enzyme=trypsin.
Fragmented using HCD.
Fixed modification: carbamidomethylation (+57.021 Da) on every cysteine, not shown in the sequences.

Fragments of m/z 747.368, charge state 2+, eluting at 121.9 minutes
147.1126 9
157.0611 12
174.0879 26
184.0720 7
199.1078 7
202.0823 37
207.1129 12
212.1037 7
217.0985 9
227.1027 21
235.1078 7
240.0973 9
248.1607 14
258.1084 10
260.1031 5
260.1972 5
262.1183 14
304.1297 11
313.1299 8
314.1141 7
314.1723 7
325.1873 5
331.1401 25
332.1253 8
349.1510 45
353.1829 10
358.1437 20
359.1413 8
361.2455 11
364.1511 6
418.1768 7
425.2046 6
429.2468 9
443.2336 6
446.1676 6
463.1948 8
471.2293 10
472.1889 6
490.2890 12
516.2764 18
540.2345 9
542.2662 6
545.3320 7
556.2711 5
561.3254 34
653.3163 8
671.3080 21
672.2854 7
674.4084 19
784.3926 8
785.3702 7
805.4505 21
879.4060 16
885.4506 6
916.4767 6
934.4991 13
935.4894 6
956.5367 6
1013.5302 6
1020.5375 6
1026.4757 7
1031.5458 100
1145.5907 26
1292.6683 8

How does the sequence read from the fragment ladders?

Neutral mass 1492.721 Da (precursor m/z 747.368, 2+).

We read the y series from the C-terminus, starting from water plus a proton (19.018):
y1 147.1126: +128.0948 = K
y2 248.1607: +101.0481 = T
y3 361.2455: +113.0848 = L/I
y4 490.2890: +129.0435 = E
y5 561.3254: +71.0364 = A
y6 674.4084: +113.0830 = L/I
y7 805.4505: +131.0421 = M
y8 934.4991: +129.0486 = E
y9 1031.5458: +97.0467 = P
y10 1145.5907: +114.0449 = N
y11 1292.6683: +147.0776 = F
The gap from the last y ion to the whole peptide (MH+) is 201.06, which corresponds to maybe N + S; order not shown

b series, N-terminal end first, starting from the mass of a proton (1.007):
b2 202.0823: +201.0750 = maybe N + S; order not shown
b3 349.1510: +147.0687 = F
b4 463.1948: +114.0438 = N

These singly charged ions give only part of the sequence: [201.0750 Da]FNPEMLAELTK. Read L as L or I.

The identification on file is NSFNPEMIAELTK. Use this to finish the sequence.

201.0750 = NS (calculated 201.075)
Its calculated mass is 1492.723 Da, and the precursor gives 1492.721.

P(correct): 0.99
Peak labels:
147.1126 y1
248.1607 y2
361.2455 y3
490.2890 y4
561.3254 y5
674.4084 y6
805.4505 y7
934.4991 y8
1031.5458 y9
516.2764 y9^2
1145.5907 y10
1292.6683 y11
202.0823 b2
349.1510 b3
463.1948 b4
916.4767 y8-18
1013.5302 y9-18
184.0720 b2-18
331.1401 b3-18
332.1253 b3-17
446.1676 b4-17
174.0879 a2
199.1078 int(PE-28)
207.1129 int(SF-28)
212.1037 int(NP)
217.0985 int(SF-18)
227.1027 int(PE)
235.1078 int(SF)
262.1183 int(FN)
314.1723 int(IAE)
358.1437 int(PEM)
471.2293 int(PEMI)
472.1889 int(NPEM)
542.2662 int(PEMIA)
671.3080 int(PEMIAE)